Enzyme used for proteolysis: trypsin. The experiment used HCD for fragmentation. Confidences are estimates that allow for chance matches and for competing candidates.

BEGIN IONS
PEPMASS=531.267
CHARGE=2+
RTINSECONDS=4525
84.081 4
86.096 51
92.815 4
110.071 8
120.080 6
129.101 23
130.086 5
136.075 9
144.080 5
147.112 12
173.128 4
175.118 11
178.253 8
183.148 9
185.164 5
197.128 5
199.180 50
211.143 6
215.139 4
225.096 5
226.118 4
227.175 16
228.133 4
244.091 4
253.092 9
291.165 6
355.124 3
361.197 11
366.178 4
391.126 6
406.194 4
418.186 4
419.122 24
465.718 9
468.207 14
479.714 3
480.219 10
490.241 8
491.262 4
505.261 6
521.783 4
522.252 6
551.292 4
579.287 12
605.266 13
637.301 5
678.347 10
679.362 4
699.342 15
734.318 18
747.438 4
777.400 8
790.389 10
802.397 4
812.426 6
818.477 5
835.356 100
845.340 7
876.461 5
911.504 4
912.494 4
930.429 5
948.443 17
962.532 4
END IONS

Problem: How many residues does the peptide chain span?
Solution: Length: 8 residues.

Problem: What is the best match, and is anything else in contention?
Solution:
1. ILTEDEWR, firm, 99%

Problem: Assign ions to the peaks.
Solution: 86.096 L/I immonium; 175.118 y1; 197.128 internal-LT-18; 199.180 a2; 215.139 internal-LT; 227.175 b2; 361.197 y2; 418.186 y6^2+; 465.718 y7-18^2+; 490.241 y3; 522.252 precursor-18^2+; 605.266 y4; 734.318 y5; 835.356 y6; 930.429 y7-18; 948.443 y7

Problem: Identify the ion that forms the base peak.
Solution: m/z 835.356, ion y6, the last 6 residues (TEDEWR), charge 1+.

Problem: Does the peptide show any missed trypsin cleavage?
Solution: Zero missed sites.

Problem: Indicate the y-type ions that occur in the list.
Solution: y1, y2, y3, y4, y5, y6 and y7.

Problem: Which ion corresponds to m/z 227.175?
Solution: The peak at m/z 227.175 belongs to b2, i.e. the first 2 residues (IL), charge 1+.